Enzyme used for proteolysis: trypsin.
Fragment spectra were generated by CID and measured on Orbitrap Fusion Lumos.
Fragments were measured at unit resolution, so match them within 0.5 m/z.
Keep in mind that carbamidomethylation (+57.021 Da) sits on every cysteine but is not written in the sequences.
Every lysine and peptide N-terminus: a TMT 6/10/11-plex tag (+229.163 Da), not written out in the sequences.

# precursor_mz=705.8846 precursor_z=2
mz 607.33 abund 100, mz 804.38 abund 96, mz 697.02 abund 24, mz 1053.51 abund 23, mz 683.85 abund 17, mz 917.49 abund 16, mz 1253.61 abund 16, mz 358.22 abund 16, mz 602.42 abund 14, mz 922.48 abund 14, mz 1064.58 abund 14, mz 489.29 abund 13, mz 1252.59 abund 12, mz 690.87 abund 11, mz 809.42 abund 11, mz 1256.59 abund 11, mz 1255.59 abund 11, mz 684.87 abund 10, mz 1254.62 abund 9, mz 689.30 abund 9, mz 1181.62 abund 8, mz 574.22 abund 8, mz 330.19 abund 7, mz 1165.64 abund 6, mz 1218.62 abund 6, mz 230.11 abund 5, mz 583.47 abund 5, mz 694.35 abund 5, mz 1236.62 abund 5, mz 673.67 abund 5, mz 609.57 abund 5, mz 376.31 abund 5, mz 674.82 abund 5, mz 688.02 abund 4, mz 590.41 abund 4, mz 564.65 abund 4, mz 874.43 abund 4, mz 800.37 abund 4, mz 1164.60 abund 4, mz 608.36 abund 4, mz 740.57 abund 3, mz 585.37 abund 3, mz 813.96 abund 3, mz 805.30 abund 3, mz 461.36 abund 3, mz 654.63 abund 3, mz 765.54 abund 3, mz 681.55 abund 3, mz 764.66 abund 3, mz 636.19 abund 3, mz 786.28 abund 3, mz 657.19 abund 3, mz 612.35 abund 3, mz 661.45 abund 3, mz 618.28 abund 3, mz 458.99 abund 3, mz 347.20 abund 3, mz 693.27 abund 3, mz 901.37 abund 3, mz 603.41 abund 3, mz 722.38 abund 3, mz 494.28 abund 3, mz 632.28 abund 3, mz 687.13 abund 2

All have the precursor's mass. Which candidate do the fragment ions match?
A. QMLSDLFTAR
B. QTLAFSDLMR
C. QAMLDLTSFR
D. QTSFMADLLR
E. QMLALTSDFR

Select A (QMLSDLFTAR).

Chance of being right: 0.99
Peak annotations: 347.20: y3 | 494.28: y4 | 607.33: y5 | 722.38: y6 | 809.42: y7 | 922.48: y8 | 1053.51: y9 | 358.22: b1 | 489.29: b2 | 602.42: b3 | 689.30: b4 | 804.38: b5 | 917.49: b6 | 1064.58: b7 | 1165.64: b8 | 1236.62: b9 | 590.41: y5-NH3 | 585.37: b3-NH3 | 1218.62: b9-H2O | 461.36: a2 | 661.45: a4 | 697.02: precursor-H2O++ | 603.41: b3 isotope | 608.36: y5 isotope | 805.30: b5 isotope